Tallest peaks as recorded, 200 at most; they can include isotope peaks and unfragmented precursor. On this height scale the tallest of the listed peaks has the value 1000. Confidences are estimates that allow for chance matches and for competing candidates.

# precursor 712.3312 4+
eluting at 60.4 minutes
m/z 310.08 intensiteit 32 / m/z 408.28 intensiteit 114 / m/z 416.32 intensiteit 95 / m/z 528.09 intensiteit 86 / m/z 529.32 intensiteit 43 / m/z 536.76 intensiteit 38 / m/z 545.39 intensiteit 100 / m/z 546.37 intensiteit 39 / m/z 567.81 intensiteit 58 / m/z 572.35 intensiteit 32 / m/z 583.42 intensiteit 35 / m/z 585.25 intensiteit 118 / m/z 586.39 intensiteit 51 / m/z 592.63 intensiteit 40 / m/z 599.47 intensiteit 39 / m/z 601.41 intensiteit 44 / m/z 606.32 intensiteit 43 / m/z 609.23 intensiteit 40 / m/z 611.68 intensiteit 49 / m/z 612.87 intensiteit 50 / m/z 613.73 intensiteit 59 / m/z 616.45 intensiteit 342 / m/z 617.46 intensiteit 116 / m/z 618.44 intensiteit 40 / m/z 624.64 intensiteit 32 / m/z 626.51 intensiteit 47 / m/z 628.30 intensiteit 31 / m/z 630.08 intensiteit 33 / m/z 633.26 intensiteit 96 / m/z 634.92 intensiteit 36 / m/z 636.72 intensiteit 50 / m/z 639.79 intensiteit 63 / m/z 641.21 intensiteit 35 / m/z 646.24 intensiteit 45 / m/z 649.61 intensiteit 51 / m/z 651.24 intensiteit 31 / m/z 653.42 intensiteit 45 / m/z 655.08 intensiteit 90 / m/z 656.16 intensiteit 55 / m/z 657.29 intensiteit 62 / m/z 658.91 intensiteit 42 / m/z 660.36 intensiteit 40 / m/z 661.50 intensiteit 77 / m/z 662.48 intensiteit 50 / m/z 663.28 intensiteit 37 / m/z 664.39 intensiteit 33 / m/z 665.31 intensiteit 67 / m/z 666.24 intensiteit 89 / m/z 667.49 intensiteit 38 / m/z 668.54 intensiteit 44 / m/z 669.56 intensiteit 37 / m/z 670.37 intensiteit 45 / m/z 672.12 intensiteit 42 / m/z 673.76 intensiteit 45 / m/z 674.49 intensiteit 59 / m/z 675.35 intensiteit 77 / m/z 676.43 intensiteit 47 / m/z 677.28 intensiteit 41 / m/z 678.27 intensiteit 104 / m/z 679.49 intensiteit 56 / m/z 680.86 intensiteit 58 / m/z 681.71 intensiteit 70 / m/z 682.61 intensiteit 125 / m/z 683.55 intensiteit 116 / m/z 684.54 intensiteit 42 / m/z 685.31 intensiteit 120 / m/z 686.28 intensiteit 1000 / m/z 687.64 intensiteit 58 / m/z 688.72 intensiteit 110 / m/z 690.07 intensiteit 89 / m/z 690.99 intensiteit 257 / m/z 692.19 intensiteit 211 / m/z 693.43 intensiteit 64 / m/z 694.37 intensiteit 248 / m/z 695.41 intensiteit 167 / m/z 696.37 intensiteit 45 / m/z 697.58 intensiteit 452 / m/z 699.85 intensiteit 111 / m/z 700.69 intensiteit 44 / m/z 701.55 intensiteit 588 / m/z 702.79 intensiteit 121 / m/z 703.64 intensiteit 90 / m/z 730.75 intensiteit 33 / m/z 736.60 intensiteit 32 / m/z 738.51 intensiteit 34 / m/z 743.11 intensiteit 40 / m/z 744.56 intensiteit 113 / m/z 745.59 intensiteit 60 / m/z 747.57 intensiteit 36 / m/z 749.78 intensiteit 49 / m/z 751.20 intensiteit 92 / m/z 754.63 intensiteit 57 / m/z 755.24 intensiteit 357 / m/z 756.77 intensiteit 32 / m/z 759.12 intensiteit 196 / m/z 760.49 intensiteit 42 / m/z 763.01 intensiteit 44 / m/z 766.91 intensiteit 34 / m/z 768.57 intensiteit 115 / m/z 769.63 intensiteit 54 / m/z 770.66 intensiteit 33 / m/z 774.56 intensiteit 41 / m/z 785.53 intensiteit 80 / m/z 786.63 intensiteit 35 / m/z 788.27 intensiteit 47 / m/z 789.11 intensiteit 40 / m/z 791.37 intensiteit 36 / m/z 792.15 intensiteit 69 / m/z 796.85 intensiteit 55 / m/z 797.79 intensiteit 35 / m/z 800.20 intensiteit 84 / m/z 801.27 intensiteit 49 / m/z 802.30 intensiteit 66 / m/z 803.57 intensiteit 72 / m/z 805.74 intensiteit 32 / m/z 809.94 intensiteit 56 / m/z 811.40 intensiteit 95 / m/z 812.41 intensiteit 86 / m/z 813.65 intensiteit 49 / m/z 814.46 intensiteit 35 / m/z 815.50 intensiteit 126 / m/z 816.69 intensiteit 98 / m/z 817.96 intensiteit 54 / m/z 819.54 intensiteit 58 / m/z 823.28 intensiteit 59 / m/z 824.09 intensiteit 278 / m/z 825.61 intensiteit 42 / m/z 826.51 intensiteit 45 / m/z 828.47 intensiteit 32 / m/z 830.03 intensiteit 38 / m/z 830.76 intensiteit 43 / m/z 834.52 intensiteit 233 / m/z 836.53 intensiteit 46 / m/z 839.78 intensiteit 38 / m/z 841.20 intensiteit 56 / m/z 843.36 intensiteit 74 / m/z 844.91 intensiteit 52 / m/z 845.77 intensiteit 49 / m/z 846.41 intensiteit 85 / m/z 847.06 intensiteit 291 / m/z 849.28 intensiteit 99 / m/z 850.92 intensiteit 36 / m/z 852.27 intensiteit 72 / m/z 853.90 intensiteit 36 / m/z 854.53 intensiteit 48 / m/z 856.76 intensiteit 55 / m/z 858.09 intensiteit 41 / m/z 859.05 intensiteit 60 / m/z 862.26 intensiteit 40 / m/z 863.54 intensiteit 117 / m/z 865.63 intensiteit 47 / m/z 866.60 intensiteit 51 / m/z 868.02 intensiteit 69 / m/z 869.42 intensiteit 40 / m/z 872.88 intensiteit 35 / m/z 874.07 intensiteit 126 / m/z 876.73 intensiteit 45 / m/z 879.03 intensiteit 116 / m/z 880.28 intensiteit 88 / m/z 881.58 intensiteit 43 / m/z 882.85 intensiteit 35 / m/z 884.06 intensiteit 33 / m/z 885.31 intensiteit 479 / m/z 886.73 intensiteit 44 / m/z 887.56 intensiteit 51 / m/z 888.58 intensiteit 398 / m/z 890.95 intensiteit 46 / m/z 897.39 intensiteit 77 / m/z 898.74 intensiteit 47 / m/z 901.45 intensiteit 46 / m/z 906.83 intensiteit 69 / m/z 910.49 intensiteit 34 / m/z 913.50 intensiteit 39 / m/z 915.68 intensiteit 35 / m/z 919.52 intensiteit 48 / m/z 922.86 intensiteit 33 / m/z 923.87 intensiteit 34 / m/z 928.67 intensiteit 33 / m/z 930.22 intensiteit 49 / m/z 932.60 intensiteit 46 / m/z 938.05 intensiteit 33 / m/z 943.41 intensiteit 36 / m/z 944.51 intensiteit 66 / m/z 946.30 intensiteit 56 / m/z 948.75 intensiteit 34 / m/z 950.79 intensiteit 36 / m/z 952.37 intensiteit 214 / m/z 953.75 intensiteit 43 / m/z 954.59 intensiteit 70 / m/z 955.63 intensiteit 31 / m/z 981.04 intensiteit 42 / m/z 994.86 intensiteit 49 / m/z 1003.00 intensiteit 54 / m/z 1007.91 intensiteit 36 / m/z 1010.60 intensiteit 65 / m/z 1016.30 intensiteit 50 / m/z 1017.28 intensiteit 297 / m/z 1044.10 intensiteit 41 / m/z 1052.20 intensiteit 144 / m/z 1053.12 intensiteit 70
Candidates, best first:
- H[Carbamidomethyl]DC[Carbamidomethyl]DLLREQYEEEQEAKAELQR 0.20
- [Carbamidomethyl]-HDC[Carbamidomethyl]DLLREQYEEEQEAKAELQR 0.15
- HDC[Carbamidomethyl]D[Carbamidomethyl]LLREQYEEEQEAKAELQR 0.15
- HD[Carbamidomethyl]C[Carbamidomethyl]DLLREQYEEEQEAKAELQR 0.15
Precursor neutral mass: 2845.296 Da
Peaks accounted for (best match): {"416.32": "y3", "545.39": "y4", "546.37": "y4 iso1", "585.25": "b4", "586.39": "b4 iso1", "616.45": "y5", "617.46": "y5 iso1", "666.24": "y11 2+", "694.37": "b10 2+", "744.56": "y6", "745.59": "y6 iso1", "759.12": "b11 2+", "811.40": "b6", "815.50": "y7", "1052.20": "b16 2+"}

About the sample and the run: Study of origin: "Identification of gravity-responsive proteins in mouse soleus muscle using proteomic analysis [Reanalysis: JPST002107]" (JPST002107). Organism(s): Mus musculus. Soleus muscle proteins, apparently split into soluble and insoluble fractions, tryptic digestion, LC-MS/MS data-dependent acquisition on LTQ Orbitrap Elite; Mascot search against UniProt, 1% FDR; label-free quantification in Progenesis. Sample conditions: strain: C57BL/6J; material: soleus muscle; treatment: hindlimb unloading. Proteolysis: trypsin. Instrument for these spectra: LTQ Orbitrap Elite. Expect fragment mass errors of up to 0.5 m/z.